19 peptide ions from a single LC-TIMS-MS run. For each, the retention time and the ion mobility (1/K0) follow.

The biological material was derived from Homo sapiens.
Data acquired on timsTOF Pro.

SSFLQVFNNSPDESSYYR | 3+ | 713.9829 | 75.2 min | 0.883
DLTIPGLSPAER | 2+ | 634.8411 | 67.9 min | 0.929
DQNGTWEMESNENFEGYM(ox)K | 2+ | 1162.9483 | 58.1 min | 1.214
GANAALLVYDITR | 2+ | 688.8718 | 72.8 min | 0.963
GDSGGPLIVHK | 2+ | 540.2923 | 24.0 min | 0.877
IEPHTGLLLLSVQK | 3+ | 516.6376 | 61.2 min | 0.830
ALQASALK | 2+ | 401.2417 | 24.1 min | 0.769
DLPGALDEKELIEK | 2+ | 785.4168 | 58.2 min | 1.065
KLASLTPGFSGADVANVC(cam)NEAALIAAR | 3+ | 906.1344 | 78.8 min | 0.997
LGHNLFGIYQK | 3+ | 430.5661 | 48.1 min | 0.773
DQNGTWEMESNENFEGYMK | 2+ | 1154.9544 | 68.5 min | 1.234
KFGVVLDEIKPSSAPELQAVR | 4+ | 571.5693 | 64.9 min | 0.889
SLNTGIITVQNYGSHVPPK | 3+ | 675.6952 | 53.2 min | 0.916
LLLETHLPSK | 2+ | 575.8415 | 45.0 min | 0.960
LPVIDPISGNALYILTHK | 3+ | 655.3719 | 91.9 min | 0.954
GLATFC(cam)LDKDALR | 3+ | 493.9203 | 57.1 min | 0.787
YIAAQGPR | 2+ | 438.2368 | 20.0 min | 0.792
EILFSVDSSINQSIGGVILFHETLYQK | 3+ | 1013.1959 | 102.4 min | 1.200
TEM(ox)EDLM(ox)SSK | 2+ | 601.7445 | 16.8 min | 0.896